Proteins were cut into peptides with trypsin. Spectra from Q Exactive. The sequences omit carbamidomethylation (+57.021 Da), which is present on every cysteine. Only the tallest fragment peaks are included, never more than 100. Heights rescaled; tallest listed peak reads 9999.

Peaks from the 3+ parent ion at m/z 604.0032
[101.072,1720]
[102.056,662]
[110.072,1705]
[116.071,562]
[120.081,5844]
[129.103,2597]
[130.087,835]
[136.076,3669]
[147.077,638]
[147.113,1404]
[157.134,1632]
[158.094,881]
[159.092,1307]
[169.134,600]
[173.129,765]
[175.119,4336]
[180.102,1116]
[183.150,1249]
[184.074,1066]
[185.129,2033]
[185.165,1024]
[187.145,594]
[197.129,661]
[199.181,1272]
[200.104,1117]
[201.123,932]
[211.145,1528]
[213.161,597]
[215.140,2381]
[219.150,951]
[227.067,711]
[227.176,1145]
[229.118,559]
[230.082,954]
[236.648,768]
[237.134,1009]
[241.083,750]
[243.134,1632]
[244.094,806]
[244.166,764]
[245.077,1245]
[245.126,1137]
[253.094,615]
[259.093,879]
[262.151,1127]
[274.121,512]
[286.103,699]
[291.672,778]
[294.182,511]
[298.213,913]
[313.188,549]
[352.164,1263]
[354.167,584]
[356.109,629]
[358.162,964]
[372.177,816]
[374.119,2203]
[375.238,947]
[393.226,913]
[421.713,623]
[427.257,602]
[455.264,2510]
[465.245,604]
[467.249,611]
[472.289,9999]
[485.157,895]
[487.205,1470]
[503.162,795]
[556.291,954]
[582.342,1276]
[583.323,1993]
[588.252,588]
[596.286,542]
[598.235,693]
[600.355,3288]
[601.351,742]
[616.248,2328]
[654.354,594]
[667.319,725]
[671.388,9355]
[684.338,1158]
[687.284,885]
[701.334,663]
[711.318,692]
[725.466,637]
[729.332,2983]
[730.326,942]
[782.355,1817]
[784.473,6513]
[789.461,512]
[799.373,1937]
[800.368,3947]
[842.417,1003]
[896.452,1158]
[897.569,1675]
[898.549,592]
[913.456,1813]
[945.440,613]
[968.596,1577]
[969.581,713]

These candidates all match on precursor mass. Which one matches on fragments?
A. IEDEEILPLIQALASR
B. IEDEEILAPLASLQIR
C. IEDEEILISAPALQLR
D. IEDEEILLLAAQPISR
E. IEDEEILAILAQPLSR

E, that is, IEDEEILAILAQPLSR.

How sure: 99%
Peaks accounted for: 175.12 = y(1); 262.15 = y(2); 375.24 = y(3); 472.29 = y(4); 236.65 = y(4)^2; 600.36 = y(5); 671.39 = y(6); 784.47 = y(7); 897.57 = y(8); 968.60 = y(9); 243.13 = b(2); 358.16 = b(3); 487.21 = b(4); 616.25 = b(5); 729.33 = b(6); 842.42 = b(7); 913.46 = b(8); 158.09 = y(1)-NH3; 245.13 = y(2)-NH3; 455.26 = y(4)-NH3; 582.34 = y(5)-H2O; 583.32 = y(5)-NH3; 291.67 = y(5)-H2O^2; 654.35 = y(6)-NH3; 598.24 = b(5)-H2O; 711.32 = b(6)-H2O; 215.14 = a(2); 588.25 = a(5); 701.33 = a(6); 157.13 = int(LA-CO); 173.13 = int(LS-CO); 183.15 = int(PL-CO); 185.13 = int(LA); 199.18 = int(IL-CO); 200.10 = int(AQ); 201.12 = int(LS); 211.15 = int(PL); 227.07 = int(ED-H2O); 227.18 = int(IL); 241.08 = int(EE-H2O); 245.08 = int(ED); 259.09 = int(EE); 298.21 = int(ILA); 313.19 = int(LAQ); 354.17 = int(EEI-H2O); 356.11 = int(EDE-H2O); 372.18 = int(EEI); 374.12 = int(EDE); 427.26 = int(EILA); 503.16 = int(EDEE); 101.07 = immonium Q; 102.06 = immonium E